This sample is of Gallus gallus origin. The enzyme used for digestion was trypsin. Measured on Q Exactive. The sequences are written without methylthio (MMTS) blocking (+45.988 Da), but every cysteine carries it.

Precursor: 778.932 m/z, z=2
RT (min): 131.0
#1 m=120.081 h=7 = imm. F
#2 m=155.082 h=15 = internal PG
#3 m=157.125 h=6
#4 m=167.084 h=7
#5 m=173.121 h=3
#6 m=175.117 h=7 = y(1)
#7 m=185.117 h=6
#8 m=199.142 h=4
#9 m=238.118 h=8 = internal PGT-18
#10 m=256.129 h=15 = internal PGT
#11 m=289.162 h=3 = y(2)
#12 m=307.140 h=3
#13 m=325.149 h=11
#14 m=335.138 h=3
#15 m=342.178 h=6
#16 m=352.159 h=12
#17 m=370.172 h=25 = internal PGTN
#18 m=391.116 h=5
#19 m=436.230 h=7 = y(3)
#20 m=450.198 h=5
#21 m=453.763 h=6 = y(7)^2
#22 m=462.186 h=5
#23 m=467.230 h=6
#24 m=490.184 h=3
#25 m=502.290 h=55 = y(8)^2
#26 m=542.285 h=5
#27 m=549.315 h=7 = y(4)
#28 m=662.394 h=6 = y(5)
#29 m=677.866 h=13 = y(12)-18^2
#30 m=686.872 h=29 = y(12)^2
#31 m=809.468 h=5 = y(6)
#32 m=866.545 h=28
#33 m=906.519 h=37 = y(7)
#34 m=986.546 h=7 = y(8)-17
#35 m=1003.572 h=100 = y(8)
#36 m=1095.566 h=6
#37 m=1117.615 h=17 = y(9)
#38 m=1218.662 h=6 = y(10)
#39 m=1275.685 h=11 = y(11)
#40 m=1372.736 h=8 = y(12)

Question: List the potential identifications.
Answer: LAPGTNPPFLLFNR (0.99)